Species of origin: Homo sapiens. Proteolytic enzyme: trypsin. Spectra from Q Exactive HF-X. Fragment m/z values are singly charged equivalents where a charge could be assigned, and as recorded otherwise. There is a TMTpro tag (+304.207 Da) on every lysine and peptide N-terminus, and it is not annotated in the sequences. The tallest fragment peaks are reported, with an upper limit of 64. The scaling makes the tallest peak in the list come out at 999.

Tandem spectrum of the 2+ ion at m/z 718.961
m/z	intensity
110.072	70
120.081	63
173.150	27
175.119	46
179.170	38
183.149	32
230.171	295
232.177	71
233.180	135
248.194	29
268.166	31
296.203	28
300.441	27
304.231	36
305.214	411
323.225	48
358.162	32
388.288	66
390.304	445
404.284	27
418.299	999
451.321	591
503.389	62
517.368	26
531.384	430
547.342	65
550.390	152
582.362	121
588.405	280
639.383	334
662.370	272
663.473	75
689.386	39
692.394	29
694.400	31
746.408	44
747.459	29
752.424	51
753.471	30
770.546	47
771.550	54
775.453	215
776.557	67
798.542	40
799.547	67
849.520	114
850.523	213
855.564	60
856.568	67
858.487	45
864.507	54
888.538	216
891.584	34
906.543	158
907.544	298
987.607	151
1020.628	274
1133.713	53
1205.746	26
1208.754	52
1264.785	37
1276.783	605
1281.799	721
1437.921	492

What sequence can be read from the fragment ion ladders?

The uncharged mass of the precursor at m/z 718.961 (2+) is 1435.907 Da.

y-ion series, C-terminus onward, starting at 19.018 (water plus a proton):
y1 451.321: +432.303 = K(+304.21)
y2 582.362: +131.041 = M
y3 639.383: +57.021 = G
y5 849.520: +210.137 = maybe L/I + P; order not shown
y6 906.543: +57.023 = G
The whole peptide (MH+) lies 530.37 above the last y ion, matching a gap consistent with L/I + L/I, after taking off the terminal +304.21

b-ion series, N-terminus onward, starting at 1.007 (a proton):
b1 418.299: +417.292 = L/I with the terminal +304.21
b2 531.384: +113.085 = L/I
b3 588.405: +57.021 = G
b5 798.542: +210.137 = maybe L/I + P; order not shown
b6 855.564: +57.022 = G
End of the b ladder to MH+ - H2O: 563.34 = maybe K(+304.21) + M; order not shown

Result: LLG[210.137]GMK, incomplete where a mass is shown. L is written for L/I.

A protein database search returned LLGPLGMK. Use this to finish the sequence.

210.137: PL, 210.137 by calculation
Its calculated mass is 1435.908 Da, and the precursor gives 1435.907.

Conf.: confident, 99%
Peaks accounted for: 418.299 b1+ | 451.321 y1+ | 390.304 a1+ | 531.384 b2+ | 305.214 cleaved tag | 639.383 y3+ | 588.405 b3+ | 906.543 y6+ | 582.362 y2+ | 849.520 y5+ | 503.389 a2+ | 855.564 b6+ | 770.546 a5+ | 798.542 b5+ | 268.166 internal LGP